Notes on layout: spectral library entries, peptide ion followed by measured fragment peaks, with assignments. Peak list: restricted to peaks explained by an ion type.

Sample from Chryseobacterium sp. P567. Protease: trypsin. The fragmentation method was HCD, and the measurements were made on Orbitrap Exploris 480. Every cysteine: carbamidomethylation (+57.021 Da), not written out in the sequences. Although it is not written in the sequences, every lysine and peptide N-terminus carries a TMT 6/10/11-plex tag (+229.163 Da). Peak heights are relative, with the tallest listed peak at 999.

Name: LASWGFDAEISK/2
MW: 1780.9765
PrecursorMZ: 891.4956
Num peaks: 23
120.0806 274 immonium F
159.0917 100 immonium W
230.1701 999 cleaved tag
315.2596 210 a1
343.2543 400 b1
376.2763 460 y1
386.2970 68 a2
414.2910 272 b2
463.3090 190 y2
473.3293 184 a3
501.3239 253 b3
576.3906 180 y3
705.4285 126 y4
744.4282 82 b5
776.4689 269 y5
882.4916 83 prec-H2O^2
1006.5192 267 b7
1077.5648 72 b8
1095.5916 229 y8
1206.5985 222 b9
1281.6649 123 y9
1368.7009 105 y10
1439.7429 142 y11
Chance of being right: 0.99